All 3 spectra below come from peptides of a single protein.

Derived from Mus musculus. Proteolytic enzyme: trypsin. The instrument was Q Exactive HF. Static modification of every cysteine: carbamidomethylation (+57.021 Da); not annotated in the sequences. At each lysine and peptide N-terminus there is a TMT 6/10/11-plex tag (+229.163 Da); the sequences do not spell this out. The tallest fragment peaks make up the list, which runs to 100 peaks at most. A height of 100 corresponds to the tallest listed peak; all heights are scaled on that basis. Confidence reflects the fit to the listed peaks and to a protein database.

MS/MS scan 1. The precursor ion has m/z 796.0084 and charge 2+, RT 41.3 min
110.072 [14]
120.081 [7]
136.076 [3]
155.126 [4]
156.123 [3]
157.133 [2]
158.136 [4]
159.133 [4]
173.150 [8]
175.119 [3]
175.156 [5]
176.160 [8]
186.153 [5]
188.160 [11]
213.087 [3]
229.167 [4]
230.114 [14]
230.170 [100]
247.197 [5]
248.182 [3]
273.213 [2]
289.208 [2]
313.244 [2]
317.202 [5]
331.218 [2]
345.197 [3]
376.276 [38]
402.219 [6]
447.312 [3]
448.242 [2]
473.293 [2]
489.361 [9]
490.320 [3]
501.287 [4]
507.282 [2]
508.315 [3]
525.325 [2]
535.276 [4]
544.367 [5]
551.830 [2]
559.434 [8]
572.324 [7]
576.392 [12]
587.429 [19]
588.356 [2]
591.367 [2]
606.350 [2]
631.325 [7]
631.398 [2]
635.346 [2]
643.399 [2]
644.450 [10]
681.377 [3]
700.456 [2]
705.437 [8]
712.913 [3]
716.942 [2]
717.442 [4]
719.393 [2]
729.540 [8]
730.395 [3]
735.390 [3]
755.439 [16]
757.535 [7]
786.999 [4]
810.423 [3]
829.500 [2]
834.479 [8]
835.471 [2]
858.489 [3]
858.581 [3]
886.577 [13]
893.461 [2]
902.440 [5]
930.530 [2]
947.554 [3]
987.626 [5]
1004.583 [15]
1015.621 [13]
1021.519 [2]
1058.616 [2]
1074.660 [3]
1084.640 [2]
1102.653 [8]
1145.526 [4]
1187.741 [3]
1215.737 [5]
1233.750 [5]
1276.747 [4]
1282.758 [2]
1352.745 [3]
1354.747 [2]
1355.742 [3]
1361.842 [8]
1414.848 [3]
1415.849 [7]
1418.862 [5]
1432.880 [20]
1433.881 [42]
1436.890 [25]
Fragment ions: 230.170 is whole tag, 376.276 is y1, 587.429 is b1, 1004.583 is y7, 1015.621 is b5, 886.577 is b4, 576.392 is y3, 644.450 is b2, 489.361 is y2, 559.434 is a1, 1102.653 is b6, 729.540 is a3, 834.479 is y5, 705.437 is y4, 757.535 is b3, 1215.737 is b7, 987.626 is a5, 786.999 is parent-H2O^2, 1187.741 is a7, 1074.660 is a6, 858.581 is a4, 508.315 is b5^2, 947.554 is y6, 930.530 is y6-NH3, 551.830 is b6^2, 1084.640 is b6-H2O
Peptide matches:
1) KGIEESLK	near certain

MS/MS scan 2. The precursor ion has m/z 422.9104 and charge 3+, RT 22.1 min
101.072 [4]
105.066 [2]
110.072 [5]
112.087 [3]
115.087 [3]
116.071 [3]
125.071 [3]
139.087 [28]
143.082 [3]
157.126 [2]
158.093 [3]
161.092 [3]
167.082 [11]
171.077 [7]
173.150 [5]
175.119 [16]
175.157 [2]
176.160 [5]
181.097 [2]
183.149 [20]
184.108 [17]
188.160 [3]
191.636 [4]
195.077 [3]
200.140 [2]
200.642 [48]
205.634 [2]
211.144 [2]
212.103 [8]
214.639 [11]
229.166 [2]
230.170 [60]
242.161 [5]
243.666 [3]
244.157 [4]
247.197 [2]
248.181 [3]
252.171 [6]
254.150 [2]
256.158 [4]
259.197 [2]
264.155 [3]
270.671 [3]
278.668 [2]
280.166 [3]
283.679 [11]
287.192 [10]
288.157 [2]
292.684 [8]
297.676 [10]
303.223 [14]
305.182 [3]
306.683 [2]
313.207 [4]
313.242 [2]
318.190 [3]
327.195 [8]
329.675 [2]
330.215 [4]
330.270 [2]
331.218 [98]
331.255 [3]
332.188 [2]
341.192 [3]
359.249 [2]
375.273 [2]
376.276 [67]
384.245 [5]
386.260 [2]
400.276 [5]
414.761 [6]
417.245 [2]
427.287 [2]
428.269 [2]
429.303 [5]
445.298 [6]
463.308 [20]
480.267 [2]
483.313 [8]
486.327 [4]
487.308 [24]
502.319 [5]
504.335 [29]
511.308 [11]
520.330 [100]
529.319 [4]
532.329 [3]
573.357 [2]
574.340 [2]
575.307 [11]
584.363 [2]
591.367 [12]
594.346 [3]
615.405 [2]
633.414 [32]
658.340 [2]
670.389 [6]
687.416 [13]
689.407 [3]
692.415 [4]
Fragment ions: 331.218 is b1, 376.276 is y1, 230.170 is whole tag, 504.335 is y2, 487.308 is y2-NH3, 303.223 is a1, 591.367 is y3, 511.308 is b3-CH4SO, 575.307 is b3, 400.276 is a2, 101.072 is immonium Q, 692.415 is y4, 244.157 is y2-NH3^2, 486.327 is y2-H2O, 428.269 is b2, 359.249 is y1-NH3, 573.357 is y3-H2O, 574.340 is y3-NH3, 658.340 is b4-H2O
Peptide matches:
1) TPM[+15.9949]TSQK	near certain

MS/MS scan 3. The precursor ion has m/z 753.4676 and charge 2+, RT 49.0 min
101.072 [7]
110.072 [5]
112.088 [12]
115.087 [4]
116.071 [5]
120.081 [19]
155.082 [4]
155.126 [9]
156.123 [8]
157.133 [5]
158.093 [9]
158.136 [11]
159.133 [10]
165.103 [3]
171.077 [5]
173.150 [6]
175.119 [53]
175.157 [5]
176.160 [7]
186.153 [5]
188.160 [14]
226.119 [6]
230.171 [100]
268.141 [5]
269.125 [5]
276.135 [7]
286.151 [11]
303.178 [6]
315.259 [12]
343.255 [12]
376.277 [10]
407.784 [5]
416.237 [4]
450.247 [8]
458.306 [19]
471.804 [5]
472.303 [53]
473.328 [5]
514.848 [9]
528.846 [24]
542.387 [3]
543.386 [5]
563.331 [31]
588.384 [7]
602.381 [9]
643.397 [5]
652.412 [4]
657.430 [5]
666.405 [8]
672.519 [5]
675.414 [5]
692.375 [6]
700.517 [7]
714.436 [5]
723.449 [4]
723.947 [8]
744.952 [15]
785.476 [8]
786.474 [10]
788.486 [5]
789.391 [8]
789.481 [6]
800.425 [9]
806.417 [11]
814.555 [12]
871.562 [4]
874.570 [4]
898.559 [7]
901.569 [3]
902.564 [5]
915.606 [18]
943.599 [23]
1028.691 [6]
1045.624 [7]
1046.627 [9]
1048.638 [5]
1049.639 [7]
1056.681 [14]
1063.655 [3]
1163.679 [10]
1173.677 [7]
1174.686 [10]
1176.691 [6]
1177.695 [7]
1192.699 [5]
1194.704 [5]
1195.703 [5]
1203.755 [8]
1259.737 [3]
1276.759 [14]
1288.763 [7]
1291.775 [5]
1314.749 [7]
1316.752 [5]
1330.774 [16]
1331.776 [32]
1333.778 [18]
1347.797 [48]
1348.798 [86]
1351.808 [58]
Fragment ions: 230.171 is whole tag, 175.119 is y1, 472.303 is b4^2, 563.331 is y4, 528.846 is b5^2, 943.599 is b4, 120.081 is immonium F, 915.606 is a4, 744.952 is parent-NH3^2, 1056.681 is b5, 814.555 is b3, 343.255 is b1, 315.259 is a1, 112.088 is immonium R-NH3, 286.151 is y2-NH3, 806.417 is y6, 1163.679 is y7, 602.381 is b6^2, 158.093 is y1-NH3, 789.391 is y6-NH3, 450.247 is y3, 666.405 is b7^2, 1203.755 is b6, 101.072 is immonium Q, 700.517 is b2, 303.178 is y2, 692.375 is y5, 1028.691 is a5, 672.519 is a2, 714.436 is internal-KNEL
Peptide matches:
1) LKNELFQR	near certain

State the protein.
Hydroxyacyl-coenzyme A dehydrogenase, mitochondrial (Hadh, Q61425).

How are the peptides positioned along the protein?
KGIEESLK (68-75), LKNELFQR (126-133), TPMTSQK (186-192).

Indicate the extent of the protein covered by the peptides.
Sequence coverage: 23/314 residues, 7%.